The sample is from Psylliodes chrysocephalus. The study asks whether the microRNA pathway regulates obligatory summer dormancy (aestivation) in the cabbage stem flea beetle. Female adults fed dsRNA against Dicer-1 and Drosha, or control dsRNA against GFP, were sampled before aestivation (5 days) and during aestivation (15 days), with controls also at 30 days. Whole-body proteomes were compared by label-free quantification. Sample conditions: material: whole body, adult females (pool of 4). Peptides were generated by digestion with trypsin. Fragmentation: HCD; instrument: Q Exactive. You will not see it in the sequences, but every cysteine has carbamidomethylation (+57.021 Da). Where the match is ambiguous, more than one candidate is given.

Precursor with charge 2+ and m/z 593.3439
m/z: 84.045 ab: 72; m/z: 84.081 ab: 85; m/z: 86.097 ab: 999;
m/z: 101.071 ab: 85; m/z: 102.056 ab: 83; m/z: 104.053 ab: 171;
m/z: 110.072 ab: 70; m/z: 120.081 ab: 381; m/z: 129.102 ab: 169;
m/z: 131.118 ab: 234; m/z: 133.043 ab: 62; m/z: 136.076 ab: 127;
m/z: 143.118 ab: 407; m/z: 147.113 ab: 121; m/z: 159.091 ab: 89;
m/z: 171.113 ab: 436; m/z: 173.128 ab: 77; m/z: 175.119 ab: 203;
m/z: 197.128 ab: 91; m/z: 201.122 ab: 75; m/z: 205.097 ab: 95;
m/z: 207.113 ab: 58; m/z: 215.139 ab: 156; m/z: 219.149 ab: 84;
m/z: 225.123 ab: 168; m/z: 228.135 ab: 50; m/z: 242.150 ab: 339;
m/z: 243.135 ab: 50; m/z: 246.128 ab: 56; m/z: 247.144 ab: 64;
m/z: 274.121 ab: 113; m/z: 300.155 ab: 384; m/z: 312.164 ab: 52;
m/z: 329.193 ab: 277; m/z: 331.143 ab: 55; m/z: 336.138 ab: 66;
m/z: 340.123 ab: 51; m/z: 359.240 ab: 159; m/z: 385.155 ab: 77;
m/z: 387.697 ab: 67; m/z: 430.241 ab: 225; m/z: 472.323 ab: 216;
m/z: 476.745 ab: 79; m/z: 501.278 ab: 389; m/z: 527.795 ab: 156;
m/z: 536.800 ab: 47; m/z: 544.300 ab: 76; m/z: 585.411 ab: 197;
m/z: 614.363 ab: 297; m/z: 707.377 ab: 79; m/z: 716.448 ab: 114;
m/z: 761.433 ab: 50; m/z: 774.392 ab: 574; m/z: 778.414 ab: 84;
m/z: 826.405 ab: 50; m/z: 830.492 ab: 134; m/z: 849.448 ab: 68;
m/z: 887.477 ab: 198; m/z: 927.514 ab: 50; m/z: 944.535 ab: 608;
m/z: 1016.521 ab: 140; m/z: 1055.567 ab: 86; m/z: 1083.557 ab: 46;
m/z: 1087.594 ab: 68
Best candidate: IQNNMIIALR
Match confidence: 99%
Modified residues: none | Calculated monoisotopic mass: 1184.6700 Da | Mass error: +2.8 ppm | Intensity explained: 35% | Protein: Phospholipase A-2-activating protein (PSYICH_LOCUS15306, A0A9P0DDT2) | Residues: 656-665 | Order not shown by the fragments: A8-L9
Matched peaks: y1 175.119; y3 359.240; y4 472.323; y5 585.411; y6 716.448; y7 830.492; y8 944.535; y9 2+ 536.800; b2 242.150; y8-NH3 927.514; y9-NH3 1055.567; b2-NH3 225.123; imm Q-NH3 84.045; imm L/I 86.097; imm Q 101.071; imm M 104.053
Likely co-fragmented peptide: GIEICIATPGR, 2+, precursor 593.82. Ions: b2 171.113; b3 300.155; y3 329.193; y4 430.241; y5 501.278; y6 614.363; y7 774.392; y8 887.477; y9 1016.521